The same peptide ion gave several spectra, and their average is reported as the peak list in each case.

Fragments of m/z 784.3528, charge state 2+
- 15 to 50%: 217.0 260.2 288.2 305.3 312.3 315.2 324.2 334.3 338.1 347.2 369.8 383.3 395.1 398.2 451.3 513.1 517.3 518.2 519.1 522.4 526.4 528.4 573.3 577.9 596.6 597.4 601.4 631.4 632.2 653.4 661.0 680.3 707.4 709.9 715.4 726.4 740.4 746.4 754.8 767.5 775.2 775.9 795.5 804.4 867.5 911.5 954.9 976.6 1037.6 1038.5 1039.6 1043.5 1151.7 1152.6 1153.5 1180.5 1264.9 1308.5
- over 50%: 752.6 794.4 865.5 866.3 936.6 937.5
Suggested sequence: TDAQNTAAYIGN[Deamidated]GDR
Confidence: fair, 70%
Also possible: TDAQN[Deamidated]TAAYIGNGDR - speculative, 30%
Same sequence; the site is what is uncertain.
Protein: Outer membrane porin C (ompC, P06996) | Residues: 224-238
Identified fragments, taking the likeliest candidate:
  217.0 b2
  260.2 a3
  288.2 b3
  347.2 y3
  398.2 b4-18 or y7^2
  513.1 b5-17
  519.1 y5
  631.4 b6
  632.2 y6
  775.2 p-18^2
  936.6 b9
  937.5 y9
  1038.5 y10
  1039.6 y10 13C
  1152.6 y11

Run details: The sample material stems from Escherichia coli. Fragmentation method: HCD. Expect fragment mass errors of up to 0.5 m/z.